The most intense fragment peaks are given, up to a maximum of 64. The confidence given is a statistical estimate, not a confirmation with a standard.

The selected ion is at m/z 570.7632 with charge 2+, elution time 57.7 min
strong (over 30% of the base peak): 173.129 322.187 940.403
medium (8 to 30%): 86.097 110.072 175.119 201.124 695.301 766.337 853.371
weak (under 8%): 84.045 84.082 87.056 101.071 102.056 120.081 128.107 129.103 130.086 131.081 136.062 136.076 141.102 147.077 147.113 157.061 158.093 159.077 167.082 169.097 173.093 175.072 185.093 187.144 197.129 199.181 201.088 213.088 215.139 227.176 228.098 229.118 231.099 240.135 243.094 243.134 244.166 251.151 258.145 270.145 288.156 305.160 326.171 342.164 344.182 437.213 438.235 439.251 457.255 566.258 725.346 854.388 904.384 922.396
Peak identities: 173.129 [a(2)]; 322.187 [y(2)]; 940.403 [y(8)]; 201.124 [b(2)]; 86.097 [imm. L/I]; 853.371 [y(7)]; 766.337 [y(6)]; 175.119 [y(1)]; 695.301 [y(5)]; 566.258 [y(4)]; 120.081 [imm. F]; 102.056 [imm. E]; 437.213 [y(3)]; 270.145 [b(3)-H2O]; 147.077 [internal SS-CO]; 288.156 [b(3)]; 157.061 [internal SS-H2O]; 159.077 [internal SA]; 175.072 [internal SS]; 201.088 [internal AE]; 84.045 [imm. E-H2O]; 131.081 [internal SA-CO]; 922.396 [y(8)-H2O]; 158.093 [y(1)-NH3]; 173.093 [internal AE-CO]; 305.160 [y(2)-NH3]
Match: SLSSAEEDFR
Match confidence: confident, 99%
Mods: none
Formula: C47H73N13O20
Monoisotopic mass: 1139.5095 Da
Precursor mass error: +2.1 ppm
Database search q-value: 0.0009
Organism: Caenorhabditis elegans
Observed mass: 1139.512 Da

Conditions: The study covers Caenorhabditis elegans and Homo sapiens. Proteolysis was carried out with trypsin. Data were collected with HCD fragmentation on Q Exactive HF.